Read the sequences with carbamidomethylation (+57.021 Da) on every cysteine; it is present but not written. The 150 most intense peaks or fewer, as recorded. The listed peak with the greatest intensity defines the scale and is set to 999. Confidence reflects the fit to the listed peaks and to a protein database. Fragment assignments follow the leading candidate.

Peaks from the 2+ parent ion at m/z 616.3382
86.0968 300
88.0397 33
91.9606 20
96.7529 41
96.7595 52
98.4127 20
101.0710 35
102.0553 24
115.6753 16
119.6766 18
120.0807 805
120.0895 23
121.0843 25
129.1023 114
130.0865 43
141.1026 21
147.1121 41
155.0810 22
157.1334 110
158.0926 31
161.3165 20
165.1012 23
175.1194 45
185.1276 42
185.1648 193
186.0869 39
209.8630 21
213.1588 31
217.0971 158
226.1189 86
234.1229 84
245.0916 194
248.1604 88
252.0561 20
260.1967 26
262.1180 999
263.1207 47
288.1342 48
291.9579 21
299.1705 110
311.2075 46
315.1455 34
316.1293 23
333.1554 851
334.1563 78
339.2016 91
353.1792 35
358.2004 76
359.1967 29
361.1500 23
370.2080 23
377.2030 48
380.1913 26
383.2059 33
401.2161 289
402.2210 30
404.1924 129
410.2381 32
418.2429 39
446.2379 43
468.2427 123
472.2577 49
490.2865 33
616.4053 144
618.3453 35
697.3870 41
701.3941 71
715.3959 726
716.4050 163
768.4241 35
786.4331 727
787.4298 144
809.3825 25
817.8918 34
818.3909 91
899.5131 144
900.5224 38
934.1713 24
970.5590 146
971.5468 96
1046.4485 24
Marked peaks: 147.1121 -> y1, 248.1604 -> y2, 377.2030 -> y3, 490.2865 -> y4, 618.3453 -> y6, 715.3959 -> y7, 358.2004 -> y7^2+, 786.4331 -> y8, 899.5131 -> y9, 970.5590 -> y10, 262.1180 -> b2, 333.1554 -> b3, 446.2379 -> b4, 129.1023 -> y1-H2O, 130.0865 -> y1-NH3, 359.1967 -> y3-H2O, 697.3870 -> y7-H2O, 768.4241 -> y8-H2O, 245.0916 -> b2-NH3, 315.1455 -> b3-H2O, 316.1293 -> b3-NH3, 234.1229 -> a2, 418.2429 -> a4, 155.0810 -> int PG, 157.1334 -> int AI-CO, 158.0926 -> int NA-CO, 185.1276 -> int AI, 186.0869 -> int NA, 226.1189 -> int APG, 299.1705 -> int NAI, 339.2016 -> int IAPG, 370.2080 -> int NAIA, 468.2427 -> int PGAIE, 86.0968 -> Imm-L/I, 102.0553 -> Imm-E, 120.0807 -> Imm-F, 121.0843 -> Imm-F isotope, 263.1207 -> b2 isotope, 334.1563 -> b3 isotope, 716.4050 -> y7 isotope, 787.4298 -> y8 isotope, 900.5224 -> y9 isotope
Likeliest peptide: FNAIAPGAIETK - almost certain, 99%
PTMs: none; Molecular formula: C56H90N14O17; Error: +0.8 ppm; Share of listed intensity explained: 77%; Backbone bonds with an ion: 9 of 11

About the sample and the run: Taxon: Trichoplax sp. H2. Experimental condition: material: whole animals. Proteins were cut into peptides with trypsin. MS/MS on Q Exactive, fragmentation by HCD.